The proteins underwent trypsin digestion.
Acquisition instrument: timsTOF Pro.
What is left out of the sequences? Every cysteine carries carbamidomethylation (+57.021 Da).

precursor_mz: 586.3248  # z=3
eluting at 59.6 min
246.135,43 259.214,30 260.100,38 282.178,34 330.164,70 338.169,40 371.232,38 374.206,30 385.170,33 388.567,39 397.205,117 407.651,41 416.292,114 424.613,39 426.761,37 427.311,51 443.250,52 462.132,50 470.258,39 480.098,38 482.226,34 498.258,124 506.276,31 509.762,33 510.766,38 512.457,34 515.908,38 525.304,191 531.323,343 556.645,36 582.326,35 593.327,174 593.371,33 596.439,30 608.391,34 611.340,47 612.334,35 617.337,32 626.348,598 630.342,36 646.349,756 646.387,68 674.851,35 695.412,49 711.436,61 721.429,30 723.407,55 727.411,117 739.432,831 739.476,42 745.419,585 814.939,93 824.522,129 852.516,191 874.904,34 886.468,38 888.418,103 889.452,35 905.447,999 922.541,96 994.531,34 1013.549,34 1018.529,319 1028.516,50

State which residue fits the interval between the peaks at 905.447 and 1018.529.
That is a gap of 113.082, so it matches leucine or isoleucine (L/I) (residue mass 113.084).

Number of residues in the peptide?
15 residues long.

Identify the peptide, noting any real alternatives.
KPALDTLLCVDDLKR [very high]

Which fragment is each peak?
416.292 is y3, 531.323 is y4, 646.349 is y5, 745.419 is y6, 905.447 is y7, 1018.529 is y8, 814.939 is y14++, 525.304 is b5, 626.348 is b6, 739.432 is b7, 852.516 is b8, 426.761 is b8++, 727.411 is y6-H2O, 888.418 is y7-NH3, 994.531 is b9-H2O, 498.258 is b9-NH3++, 711.436 is a7, 824.522 is a8, 282.178 is PAL internal, 330.164 is LDT internal, 397.205 is PALD internal, 443.250 is LDTL internal, 611.340 is PALDTL internal

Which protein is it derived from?
Vitamin D-binding protein (A0A8C1GTX8, Cyprinus carpio), residues 315 to 329 (other genes whose proteins hold it: 4).

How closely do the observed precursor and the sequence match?
-1.6 ppm, based on a calculated m/z of 586.3257.

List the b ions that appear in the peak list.
b5, b6, b7 and b8.

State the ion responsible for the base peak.
m/z 905.447 represents y7, namely the last 7 residues (CVDDLKR), charge 1+.